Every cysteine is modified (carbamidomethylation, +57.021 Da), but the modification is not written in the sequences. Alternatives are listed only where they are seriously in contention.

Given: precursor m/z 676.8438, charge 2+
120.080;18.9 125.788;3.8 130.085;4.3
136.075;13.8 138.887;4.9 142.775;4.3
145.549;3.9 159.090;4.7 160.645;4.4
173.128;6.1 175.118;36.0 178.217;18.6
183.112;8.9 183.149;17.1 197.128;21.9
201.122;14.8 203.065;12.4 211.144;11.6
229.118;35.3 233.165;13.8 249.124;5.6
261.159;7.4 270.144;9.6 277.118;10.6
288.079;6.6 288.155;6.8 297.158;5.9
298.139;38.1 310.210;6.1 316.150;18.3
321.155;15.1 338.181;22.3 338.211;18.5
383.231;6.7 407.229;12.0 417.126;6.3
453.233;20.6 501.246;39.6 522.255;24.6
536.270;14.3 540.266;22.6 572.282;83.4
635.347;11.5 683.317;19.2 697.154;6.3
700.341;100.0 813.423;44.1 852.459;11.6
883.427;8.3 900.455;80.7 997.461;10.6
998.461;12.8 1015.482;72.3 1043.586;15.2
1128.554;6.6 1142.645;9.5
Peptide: [Gln->pyro-Glu]-QILDSLQAYYR
Estimated confidence: 0.99
Mods: cyclisation to pyroglutamate on the N-terminus
Chemical formula: C62H93N15O19
Monoisotopic mass: 1351.6772 Da
Error: -3.1 ppm
Protein match: Interphotoreceptor matrix proteoglycan 1 (IMPG1, Q17R60)
Position in protein: 88-98
Order not fixed by the main ion series: Q1-I2
Assignments:
- 136.075: imm(Y)
- 173.128: int(SL-CO)
- 175.118: y1
- 183.112: int(SL-H2O)
- 197.128: a2
- 201.122: int(SL)
- 203.065: int(DS)
- 229.118: int(LD)
- 298.139: int(LDS-H2O)
- 310.210: a3
- 316.150: int(LDS)
- 321.155: y2-NH3
- 338.181: y2
- 338.211: b3
- 453.233: b4
- 501.246: y3
- 522.255: b5-H2O
- 540.266: b5
- 572.282: y4
- 683.317: y5-NH3
- 700.341: y5
- 813.423: y6
- 883.427: y7-NH3
- 900.455: y7
- 997.461: y8-H2O
- 998.461: y8-NH3
- 1015.482: y8
- 1128.554: y9

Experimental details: The sample analysed here came from Homo sapiens. The protease here was trypsin. Measurements were performed with Orbitrap Fusion Lumos as the instrument.